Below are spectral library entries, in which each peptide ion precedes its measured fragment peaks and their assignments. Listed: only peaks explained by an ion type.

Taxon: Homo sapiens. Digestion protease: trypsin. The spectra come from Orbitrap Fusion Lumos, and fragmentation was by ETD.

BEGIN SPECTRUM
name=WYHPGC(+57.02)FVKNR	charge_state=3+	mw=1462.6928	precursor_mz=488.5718
      M/Z        RA annotation
  159.100       674        z1
  273.142       384        z2
  289.161        39        y2
  401.237       336        z3
  417.256        89        y3
  500.306       400        z4
  549.772       313      z9++
  631.302        94     z10++
  631.805       100 z10++ iso1
  647.374       820        z5
  658.309       999        c5
  663.393        58        y5
  818.339       782        c6
  965.408       434        c7
 1064.477       335        c8
 1098.537       138        z9
 1099.544       463      z9+H
 1192.571       368        c9
 1262.609        85     z10+H
 1306.615       672       c10
END SPECTRUM
Estimated probability: 0.99

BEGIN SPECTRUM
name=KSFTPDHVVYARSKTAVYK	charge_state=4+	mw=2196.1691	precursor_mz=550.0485
      M/Z        RA annotation
  233.161       132        c2
  294.157       284        z2
  380.229       363        c3
  393.226       188        z3
  464.263       386        z4
  468.773       201      z8++
  504.291       999      z9++
  565.310       141        z5
  578.330       189        c5
  585.822       262     z10++
  586.325       280 z10++ iso1
  684.892       198     z12++
  693.406       364        z6
  709.880       230     c12++
  753.396       489     c13++
  780.438       341        z7
  867.970       229     c15++
  909.982       204     z16++
  910.486       387 z16++ iso1
  953.018       141     c17++
  953.519       212 c17++ iso1
 1008.580       164      z9+H
 1027.035       131     z18++
 1027.535       190 z18++ iso1
 1028.549       289        c9
 1171.645       167     z10+H
 1191.615       401       c10
 1192.619       440  c10 iso1
 1262.656       181       c11
END SPECTRUM
Estimated probability: 0.99

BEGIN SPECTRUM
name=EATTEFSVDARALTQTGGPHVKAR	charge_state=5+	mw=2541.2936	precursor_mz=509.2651
      M/Z        RA annotation
  159.100       971        z1
  218.113       148        c2
  230.138       176        z2
  319.161       885        c3
  358.232       428        z3
  374.720       805      z7++
  403.231       477      z8++
  420.209       459        c4
  453.756       222      z9++
  457.301       362        z4
  492.615       220    z14+++
  492.949       351 z14+++ iso1
  517.785       338     z10++
  568.308       337     z11++
  612.796       638     c11++
  648.312       213     c12++
  660.368       506     z13++
  704.856       448     c13++
  729.365       363    c21+++
  742.389       253    z21+++
  755.385       132     c14++
  755.883       176 c14++ iso1
  795.743       433    c23+++
  796.078       999 c23+++ iso1
  869.934       208     c16++
  870.436       247 c16++ iso1
  898.444       401     c17++
  997.448       170        c9
 1068.481       235       c10
 1157.595       190     c22++
END SPECTRUM
Estimated probability: 0.99